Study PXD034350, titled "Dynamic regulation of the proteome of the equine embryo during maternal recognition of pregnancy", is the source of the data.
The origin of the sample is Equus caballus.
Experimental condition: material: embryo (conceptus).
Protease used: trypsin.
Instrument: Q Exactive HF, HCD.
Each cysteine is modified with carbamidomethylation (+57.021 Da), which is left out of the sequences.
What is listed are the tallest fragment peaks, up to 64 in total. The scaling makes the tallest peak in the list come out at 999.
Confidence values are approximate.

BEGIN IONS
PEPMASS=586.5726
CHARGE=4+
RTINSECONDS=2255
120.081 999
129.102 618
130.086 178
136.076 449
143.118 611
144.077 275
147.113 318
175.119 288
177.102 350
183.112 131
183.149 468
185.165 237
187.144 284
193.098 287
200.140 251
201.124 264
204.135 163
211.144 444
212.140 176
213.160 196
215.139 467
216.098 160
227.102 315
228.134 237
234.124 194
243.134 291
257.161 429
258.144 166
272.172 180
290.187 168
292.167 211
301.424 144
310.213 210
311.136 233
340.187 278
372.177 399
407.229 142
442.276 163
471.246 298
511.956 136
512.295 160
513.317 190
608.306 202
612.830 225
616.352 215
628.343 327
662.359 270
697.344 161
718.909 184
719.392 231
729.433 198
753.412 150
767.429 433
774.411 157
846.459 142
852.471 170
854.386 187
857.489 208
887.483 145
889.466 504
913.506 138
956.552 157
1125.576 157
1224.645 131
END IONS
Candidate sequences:
1. IEEVPELPLVVEDKVESYKK, almost certain, 99%
Modifications: none | Explained intensity: 36% | Observed mass: 2342.261 Da | Order taken from the database: I1-E2, P5-E6, E12-K14, V15-K19
Labelled peaks: y(1) 147.113, y(6) 753.412, y(9) 1125.576, y(10) 1224.645, y(10)(2+) 612.830, y(11)(2+) 662.359, y(12)(2+) 718.909, y(13)(2+) 767.429, y(13)(3+) 511.956, b(2) 243.134, b(3) 372.177, b(4) 471.246, b(6) 697.344, y(1)-18 129.102, y(1)-17 130.086, b(8)-18 889.466, a(2) 215.139, int(PLV) 310.213, int(PEL) 340.187, Y immonium 136.076, y(13)(3+) 13C 512.295